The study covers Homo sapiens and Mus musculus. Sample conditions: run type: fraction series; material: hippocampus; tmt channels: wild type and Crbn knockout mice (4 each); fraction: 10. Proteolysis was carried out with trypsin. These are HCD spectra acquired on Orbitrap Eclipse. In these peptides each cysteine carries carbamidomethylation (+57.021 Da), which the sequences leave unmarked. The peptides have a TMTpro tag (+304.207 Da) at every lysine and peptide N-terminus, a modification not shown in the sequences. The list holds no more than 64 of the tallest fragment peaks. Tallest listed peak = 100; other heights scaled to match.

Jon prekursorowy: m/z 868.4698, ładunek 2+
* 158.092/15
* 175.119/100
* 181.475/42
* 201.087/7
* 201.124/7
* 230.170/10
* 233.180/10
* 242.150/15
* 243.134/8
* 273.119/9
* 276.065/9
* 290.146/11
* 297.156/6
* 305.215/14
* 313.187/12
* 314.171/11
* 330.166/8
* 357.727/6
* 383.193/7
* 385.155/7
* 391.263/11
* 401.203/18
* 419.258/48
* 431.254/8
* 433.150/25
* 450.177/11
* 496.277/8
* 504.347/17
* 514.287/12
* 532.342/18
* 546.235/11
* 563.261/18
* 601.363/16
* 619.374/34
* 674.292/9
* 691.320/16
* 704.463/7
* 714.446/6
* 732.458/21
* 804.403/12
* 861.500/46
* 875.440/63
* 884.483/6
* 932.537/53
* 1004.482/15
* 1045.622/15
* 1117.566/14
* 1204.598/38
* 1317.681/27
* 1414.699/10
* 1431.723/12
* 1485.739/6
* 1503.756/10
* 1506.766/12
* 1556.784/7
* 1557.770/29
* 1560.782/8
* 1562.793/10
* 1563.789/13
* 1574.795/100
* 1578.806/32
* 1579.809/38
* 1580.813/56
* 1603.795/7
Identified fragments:
158.092: y1-NH3
175.119: y1
201.087: internal EA
201.124: internal LS
242.150: internal IQ
243.134: internal LE
273.119: y2-NH3
276.065: internal CD
290.146: y2
305.215: tag ion
313.187: internal AIQ
314.171: internal LEA
330.166: internal SLE
391.263: a1
401.203: internal SLEA
419.258: b1
433.150: y3-NH3
450.177: y3
504.347: a2
532.342: b2
546.235: y4-NH3
563.261: y4
601.363: b3-H2O
619.374: b3
674.292: y5-NH3
691.320: y5
704.463: a4
714.446: b4-H2O
732.458: b4
804.403: y6
861.500: b5
875.440: y7
932.537: b6
1004.482: y8
1045.622: b7
1117.566: y9
1204.598: y10
1317.681: y11
ID: NLSLEAIQLCDR
Match confidence: high, 99%
Modifications: only the fixed ones
Elemental formula: C67[13C]7H127N19[15N]2O24S
Monoisotopic mass: 1734.9259 Da
Precursor mass error: -0.5 ppm
Intensity explained: 63%
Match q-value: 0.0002
Measured neutral mass: 1734.925 Da
Residues the ladder does not order: none